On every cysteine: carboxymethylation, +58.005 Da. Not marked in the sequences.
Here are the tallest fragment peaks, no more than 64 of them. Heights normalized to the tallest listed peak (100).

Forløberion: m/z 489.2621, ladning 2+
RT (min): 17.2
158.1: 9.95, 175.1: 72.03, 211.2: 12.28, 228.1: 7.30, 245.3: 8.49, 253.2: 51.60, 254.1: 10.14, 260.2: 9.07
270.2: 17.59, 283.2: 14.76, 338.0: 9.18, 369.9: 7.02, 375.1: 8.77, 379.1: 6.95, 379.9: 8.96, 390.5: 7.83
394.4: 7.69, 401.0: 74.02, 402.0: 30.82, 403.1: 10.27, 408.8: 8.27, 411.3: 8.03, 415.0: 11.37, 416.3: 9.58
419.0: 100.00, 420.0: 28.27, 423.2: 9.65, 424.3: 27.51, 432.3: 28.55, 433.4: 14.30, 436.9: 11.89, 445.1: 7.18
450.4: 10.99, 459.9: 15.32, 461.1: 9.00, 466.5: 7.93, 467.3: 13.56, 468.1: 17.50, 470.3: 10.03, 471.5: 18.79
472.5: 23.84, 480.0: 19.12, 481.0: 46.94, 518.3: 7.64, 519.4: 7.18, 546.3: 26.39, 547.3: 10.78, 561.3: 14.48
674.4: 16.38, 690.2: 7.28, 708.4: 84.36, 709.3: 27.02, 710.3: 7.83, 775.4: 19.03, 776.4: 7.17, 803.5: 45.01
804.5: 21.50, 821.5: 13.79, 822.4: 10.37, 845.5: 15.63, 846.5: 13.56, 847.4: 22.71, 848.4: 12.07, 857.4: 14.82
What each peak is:
| m/z | ion |
|---|---|
| 158.1 | y(1)-NH3 |
| 175.1 | y(1) |
| 253.2 | b(2)-NH3 |
| 270.2 | b(2) |
| 432.3 | y(3) |
| 518.3 | a(4) |
| 546.3 | b(4) |
| 547.3 | b(4) isotope |
| 561.3 | y(4) |
| 674.4 | b(5) |
| 690.2 | y(5)-H2O |
| 708.4 | y(5) |
| 709.3 | y(5) isotope |
| 775.4 | a(6) |
| 803.5 | b(6) |
| 804.5 | b(6) isotope |
| 847.4 | y(6)-NH3 |
| 848.4 | y(6)-NH3 isotope |
Possible sequences:
  LRFEQER, likely, 65%

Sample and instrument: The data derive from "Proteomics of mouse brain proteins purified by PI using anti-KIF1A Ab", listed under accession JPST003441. Sample organism: Mus musculus. The study aims to identify proteins that interact with the motor protein KIF1A in mouse brain. Brain proteins were immunoprecipitated with an anti-KIF1A antibody on Protein G and the eluate analysed by LC-MS/MS; only one run is deposited and there is no control pull-down. Sample conditions: material: brain; treatment: pull-down with anti-KIF1A antibody. The proteins underwent trypsin digestion. Fragmentation: HCD; instrument: Orbitrap Fusion Lumos. Fragments were measured at unit resolution, so match them within 0.5 m/z.